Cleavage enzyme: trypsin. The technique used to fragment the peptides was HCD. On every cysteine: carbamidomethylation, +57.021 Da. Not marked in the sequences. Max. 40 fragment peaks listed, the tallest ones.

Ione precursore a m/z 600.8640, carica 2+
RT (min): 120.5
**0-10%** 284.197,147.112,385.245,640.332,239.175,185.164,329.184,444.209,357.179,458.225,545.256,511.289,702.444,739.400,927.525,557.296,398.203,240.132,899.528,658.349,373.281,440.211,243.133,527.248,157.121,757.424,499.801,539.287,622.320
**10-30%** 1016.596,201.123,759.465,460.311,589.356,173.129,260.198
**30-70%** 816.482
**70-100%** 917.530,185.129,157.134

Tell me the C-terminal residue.
Lysine, written K.

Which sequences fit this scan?
ALVTGGLESILK
Conf.: good, 85%
Could also be: ALVTGGLESLLK [speculative, 10%]
The sequence fits with Ile and with Leu.

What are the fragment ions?
917.530 = y9 | 185.129 = b2 | 157.134 = a2 | 816.482 = y8 | 1016.596 = y10 | 201.123 = internal VT | 759.465 = y7 | 460.311 = y4 | 589.356 = y5 | 173.129 = internal VT-CO | 260.198 = y2 | 284.197 = b3 | 147.112 = y1 | 385.245 = b4 | 329.184 = internal TGGL | 357.179 = internal GGLE | 702.444 = y6 | 899.528 = y9-H2O | 373.281 = y3 | 243.133 = internal LE | 499.801 = y10-H2O^2+

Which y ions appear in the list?
y1, y2, y3, y4, y5, y6, y7, y8, y9 and y10.

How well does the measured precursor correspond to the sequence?
Calculated m/z 600.8635 implies an error of +0.8 ppm.